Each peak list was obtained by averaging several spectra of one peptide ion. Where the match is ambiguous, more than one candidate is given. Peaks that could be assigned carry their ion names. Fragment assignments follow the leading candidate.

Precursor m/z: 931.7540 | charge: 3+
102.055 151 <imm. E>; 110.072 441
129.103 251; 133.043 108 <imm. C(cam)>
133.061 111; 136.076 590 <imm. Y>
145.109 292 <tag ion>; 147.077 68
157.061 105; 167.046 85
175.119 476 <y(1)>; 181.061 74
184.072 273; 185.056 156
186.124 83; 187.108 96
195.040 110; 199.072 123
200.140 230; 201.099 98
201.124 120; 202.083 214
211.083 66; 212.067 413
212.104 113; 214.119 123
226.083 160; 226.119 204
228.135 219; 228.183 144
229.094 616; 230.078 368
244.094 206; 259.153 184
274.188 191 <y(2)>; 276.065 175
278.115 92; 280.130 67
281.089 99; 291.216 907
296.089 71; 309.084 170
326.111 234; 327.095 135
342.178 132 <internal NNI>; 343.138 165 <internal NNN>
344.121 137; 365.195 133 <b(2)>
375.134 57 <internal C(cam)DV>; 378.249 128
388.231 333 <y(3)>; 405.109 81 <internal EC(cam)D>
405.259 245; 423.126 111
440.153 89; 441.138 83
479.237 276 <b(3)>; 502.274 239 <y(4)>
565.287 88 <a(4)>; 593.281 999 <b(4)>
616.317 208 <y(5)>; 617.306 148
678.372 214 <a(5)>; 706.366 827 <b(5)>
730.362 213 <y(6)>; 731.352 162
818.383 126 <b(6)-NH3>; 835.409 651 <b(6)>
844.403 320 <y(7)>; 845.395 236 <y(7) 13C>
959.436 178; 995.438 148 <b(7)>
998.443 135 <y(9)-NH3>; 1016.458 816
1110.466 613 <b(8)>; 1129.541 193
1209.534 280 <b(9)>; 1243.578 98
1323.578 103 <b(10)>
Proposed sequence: (itraq4)-GYNNIEC(cam)DVNNNNLGNNNNNNVR - confident
PTMs: an iTRAQ 4-plex tag on the N-terminus and carbamidomethylation on C7 | Monoisotopic mass: 2792.2403 Da | Share of listed intensity explained: 46% | Cleavages seen: 16 of 22 | Stretches of unproven order: G1-Y2, N11-N16

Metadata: Organism: Plasmodium falciparum. Which fragmentation method? HCD.